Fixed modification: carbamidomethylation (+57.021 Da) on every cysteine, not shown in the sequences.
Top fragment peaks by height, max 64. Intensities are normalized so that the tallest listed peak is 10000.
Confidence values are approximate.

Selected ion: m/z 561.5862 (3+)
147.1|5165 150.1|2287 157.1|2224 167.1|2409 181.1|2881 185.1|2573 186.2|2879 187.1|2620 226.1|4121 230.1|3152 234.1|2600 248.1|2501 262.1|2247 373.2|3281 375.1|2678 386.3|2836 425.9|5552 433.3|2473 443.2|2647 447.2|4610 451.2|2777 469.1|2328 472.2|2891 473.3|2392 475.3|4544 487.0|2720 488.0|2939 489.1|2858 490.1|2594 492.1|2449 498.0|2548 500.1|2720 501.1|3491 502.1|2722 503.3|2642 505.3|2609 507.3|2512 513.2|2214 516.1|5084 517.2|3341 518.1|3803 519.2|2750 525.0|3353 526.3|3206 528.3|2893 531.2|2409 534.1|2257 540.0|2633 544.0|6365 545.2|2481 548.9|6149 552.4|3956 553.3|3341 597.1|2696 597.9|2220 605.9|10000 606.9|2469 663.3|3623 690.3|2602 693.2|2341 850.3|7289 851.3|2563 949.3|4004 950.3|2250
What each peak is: [(147.1, "y(1)"), (248.1, "y(2)"), (433.3, "y(4)"), (690.3, "y(6)"), (850.3, "y(7)"), (425.9, "y(7)++"), (949.3, "y(8)"), (475.3, "y(8)++"), (548.9, "y(9)++"), (605.9, "y(10)++"), (663.3, "y(11)++"), (851.3, "y(7) iso1"), (950.3, "y(8) iso1")]
Candidate: ENNN(+0.98)NFVCKENATK
P(correct): 65%
Alternative assignments: ENNNN(+0.98)FVCKENATK, probability 30%
Too few site-determining ions to place the modification firmly.

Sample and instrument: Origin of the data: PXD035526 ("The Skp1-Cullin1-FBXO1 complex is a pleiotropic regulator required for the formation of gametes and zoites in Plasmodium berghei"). Organism: Plasmodium berghei anka. The study examines the role of the SKP1/Cullin1/FBXO1 E3 ubiquitin ligase complex across Plasmodium berghei development. These runs are anti-HA co-immunoprecipitations of HA-tagged complex components (for example RBX1, SKP1, FBXO1, FBXL2, CDPK1) from purified gametocytes or ookinetes, compared with untagged wild-type controls, to identify interacting proteins. The sample: strain: ANKA; extract: anti-HA co-immunoprecipitation. MS2 resolution: low (0.5 m/z tolerance).